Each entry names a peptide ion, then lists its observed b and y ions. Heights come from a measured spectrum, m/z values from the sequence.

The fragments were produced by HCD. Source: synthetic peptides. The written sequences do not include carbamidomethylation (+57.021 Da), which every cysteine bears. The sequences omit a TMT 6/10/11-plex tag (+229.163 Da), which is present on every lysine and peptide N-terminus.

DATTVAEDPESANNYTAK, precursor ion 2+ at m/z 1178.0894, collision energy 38
* 1032.505,999 = b8
* 618.330,949 = b4
* 345.197,729 = b1
* 376.276,729 = y1
* 717.398,679 = b5
* 517.282,609 = b3
* 447.313,569 = y2
* 1323.674,539 = y10
* 548.361,519 = y3
* 416.234,490 = b2
* 788.435,460 = b6
* 917.478,320 = b7
* 711.424,270 = y4
* 825.467,190 = y5
* 939.510,170 = y6
* 1097.579,150 = y8
* 1010.547,100 = y7
* 1258.600,50 = b10
* 1438.701,50 = y11
* 1638.781,50 = y13
* 1226.621,30 = y9
* 1567.744,30 = y12
* 1345.632,20 = b11
* 662.341,10 = y10++
* 970.476,10 = y16++
* 1129.557,10 = b9
* 1530.712,10 = b13

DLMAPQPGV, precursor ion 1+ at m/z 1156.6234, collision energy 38
* 589.322,999 = b3
* 458.281,749 = b2
* 345.197,569 = b1
* 660.359,500 = b4
* 272.160,320 = y3
* 885.470,70 = b6
* 757.412,50 = b5
* 175.108,40 = y2

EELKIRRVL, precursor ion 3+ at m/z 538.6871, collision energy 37
* 563.903,999 = y7++
* 488.255,777 = b2
* 479.802,666 = b4++
* 359.213,555 = b1
* 387.271,555 = y3
* 536.344,555 = b5++
* 614.395,555 = b6++
* 628.424,555 = y8++
* 507.361,333 = y6++
* 132.102,111 = y1
* 231.170,111 = y2
* 601.339,111 = b3